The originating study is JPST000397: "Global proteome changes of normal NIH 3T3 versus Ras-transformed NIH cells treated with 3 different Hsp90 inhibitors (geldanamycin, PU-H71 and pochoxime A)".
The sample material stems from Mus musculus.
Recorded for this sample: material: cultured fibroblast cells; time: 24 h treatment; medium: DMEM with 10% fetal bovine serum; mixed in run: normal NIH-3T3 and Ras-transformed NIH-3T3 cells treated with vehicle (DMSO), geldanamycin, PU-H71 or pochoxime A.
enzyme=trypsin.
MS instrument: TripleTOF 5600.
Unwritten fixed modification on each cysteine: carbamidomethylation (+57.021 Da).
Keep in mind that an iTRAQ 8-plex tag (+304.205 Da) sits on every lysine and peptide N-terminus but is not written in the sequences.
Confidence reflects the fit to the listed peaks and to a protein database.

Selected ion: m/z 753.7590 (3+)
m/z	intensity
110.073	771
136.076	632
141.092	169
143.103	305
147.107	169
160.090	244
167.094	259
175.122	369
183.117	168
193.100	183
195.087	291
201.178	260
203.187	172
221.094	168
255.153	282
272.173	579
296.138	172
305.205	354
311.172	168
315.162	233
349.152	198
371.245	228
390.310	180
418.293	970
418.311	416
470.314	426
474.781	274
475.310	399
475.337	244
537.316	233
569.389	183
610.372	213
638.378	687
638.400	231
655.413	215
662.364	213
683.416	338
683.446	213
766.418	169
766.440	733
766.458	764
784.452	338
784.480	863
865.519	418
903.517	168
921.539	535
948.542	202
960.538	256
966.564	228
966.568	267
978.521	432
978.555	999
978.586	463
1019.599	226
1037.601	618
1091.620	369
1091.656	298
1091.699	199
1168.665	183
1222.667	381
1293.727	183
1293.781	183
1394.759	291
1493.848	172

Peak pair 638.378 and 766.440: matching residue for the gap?
The step is 128.062; glutamine (Q) has residue mass 128.059 and matches it.

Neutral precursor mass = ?
First m/z − 1.00728, then × 3: 2258.255 Da.

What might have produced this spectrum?
IGYQVTAMIGHTNVVVPR [confident]

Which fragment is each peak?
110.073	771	immonium H
136.076	632	immonium Y
141.092	169	?
143.103	305	?
147.107	169	?
160.090	244	?
167.094	259	?
175.122	369	y1+
183.117	168	?
193.100	183	int(GY-CO)
195.087	291	?
201.178	260	?
203.187	172	?
221.094	168	int(GY)
255.153	282	?
272.173	579	y2+
296.138	172	int(GHT)
305.205	354	?
311.172	168	?
315.162	233	?
349.152	198	int(GYQ)
371.245	228	y3+
390.310	180	a1+
418.293	970	b1+
418.311	416	?
470.314	426	y4+
474.781	274	?
475.310	399	b2+
475.337	244	?
537.316	233	y10-H2O++
569.389	183	y5+
610.372	213	?
638.378	687	b3+
638.400	231	?
655.413	215	?
662.364	213	?
683.416	338	y6+
683.446	213	?
766.418	169	?
766.440	733	b4+
766.458	764	y7-H2O+
784.452	338	?
784.480	863	y7+
865.519	418	b5+
903.517	168	y8-H2O+
921.539	535	y8+
948.542	202	b6-H2O+
960.538	256	y9-H2O+
966.564	228	b6+
966.568	267	?
978.521	432	?
978.555	999	y9+
978.586	463	?
1019.599	226	b7-H2O+
1037.601	618	b7+
1091.620	369	y10+
1091.656	298	?
1091.699	199	?
1168.665	183	b8+
1222.667	381	y11+
1293.727	183	y12+
1293.781	183	?
1394.759	291	y13+
1493.848	172	y14+